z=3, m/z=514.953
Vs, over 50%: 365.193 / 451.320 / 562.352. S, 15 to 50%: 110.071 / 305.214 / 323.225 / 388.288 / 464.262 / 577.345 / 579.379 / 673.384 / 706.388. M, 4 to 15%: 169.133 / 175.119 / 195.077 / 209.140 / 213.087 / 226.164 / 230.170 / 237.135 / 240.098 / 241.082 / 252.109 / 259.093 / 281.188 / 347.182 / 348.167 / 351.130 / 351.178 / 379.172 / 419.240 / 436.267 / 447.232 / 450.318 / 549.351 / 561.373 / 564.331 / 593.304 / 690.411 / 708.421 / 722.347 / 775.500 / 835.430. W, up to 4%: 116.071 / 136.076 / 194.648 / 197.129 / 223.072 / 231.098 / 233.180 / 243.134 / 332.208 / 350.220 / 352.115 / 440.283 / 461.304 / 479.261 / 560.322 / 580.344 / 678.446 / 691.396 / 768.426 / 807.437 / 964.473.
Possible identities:
1) LNHVLEEEQK(tmtpro) (99%)
Mods: a TMTpro tag on K10; Calculated monoisotopic mass: 1541.8374 Da; Bonds covered: 7 of 9; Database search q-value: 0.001; Neutral mass: 1541.837 Da; Residues whose order the peaks leave open: L1-H3
Peak assignments: 451.32 is y1; 365.19 is b3; 562.35 is y2-17; 110.07 is imm H; 579.38 is y2; 464.26 is b4; 305.21 is intact tag; 577.35 is b5; 706.39 is b6; 835.43 is b7; 241.08 is internal-EE-18; 549.35 is a5; 436.27 is a4; 347.18 is b3-18; 252.11 is internal-NH; 348.17 is b3-17; 259.09 is internal-EE; 237.14 is internal-HV; 351.18 is internal-NHV; 209.14 is internal-HV-28; 447.23 is b4-17; 226.16 is y1^2+; 419.24 is y4^2+; 690.41 is y3-18; 708.42 is y3; 964.47 is b8; 231.10 is internal-EE-28; 807.44 is a7; 479.26 is internal-HVLE; 243.13 is internal-LE; 350.22 is internal-HVL; 560.32 is b5-17; 691.40 is y3-17

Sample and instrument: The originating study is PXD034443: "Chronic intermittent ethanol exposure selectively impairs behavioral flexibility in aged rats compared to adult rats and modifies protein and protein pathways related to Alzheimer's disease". The sample material stems from Rattus norvegicus. Recorded for this sample: material: hippocampus; time: young adult (8 weeks old at start); tmt mix: ethanol gavage and water gavage rats; fraction: 8. Protease used: trypsin. Spectra were acquired on Q Exactive HF.